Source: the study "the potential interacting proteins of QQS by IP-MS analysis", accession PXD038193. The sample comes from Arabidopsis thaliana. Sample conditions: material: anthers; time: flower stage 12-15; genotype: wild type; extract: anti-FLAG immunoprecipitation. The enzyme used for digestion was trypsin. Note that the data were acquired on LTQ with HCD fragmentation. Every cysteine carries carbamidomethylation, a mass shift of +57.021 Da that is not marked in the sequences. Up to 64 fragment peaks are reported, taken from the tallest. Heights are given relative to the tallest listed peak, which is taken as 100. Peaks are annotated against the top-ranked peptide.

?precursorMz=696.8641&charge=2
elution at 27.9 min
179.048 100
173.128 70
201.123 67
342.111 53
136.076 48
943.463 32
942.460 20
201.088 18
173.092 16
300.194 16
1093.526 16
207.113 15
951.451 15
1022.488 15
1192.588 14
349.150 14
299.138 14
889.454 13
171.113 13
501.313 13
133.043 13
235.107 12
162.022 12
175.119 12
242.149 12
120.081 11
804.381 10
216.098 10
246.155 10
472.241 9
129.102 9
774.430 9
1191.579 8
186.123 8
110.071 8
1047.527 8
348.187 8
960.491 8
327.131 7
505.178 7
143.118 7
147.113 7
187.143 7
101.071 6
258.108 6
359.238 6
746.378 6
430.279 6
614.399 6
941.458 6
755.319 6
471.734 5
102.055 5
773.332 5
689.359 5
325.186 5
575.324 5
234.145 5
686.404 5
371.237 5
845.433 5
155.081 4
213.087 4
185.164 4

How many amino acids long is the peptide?
A total of 13 residues.

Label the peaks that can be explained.
y1 +K (147.113) | y2 +S (234.145) | y3 +N (348.187) | y6 +NNL (689.359) | y7 +D (804.381) | y8 +F (951.451) | y9 +A (1022.488) | y10 +A (1093.526) | y11 +V (1192.588) | b2 +TV (201.123) | b3 +V (300.194) | y1-H2O (129.102) | a2 (173.128) | VAA internal (242.149) | immonium F (120.081)

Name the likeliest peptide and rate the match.
TVVAAFDNNLNSK - 90%

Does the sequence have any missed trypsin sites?
None.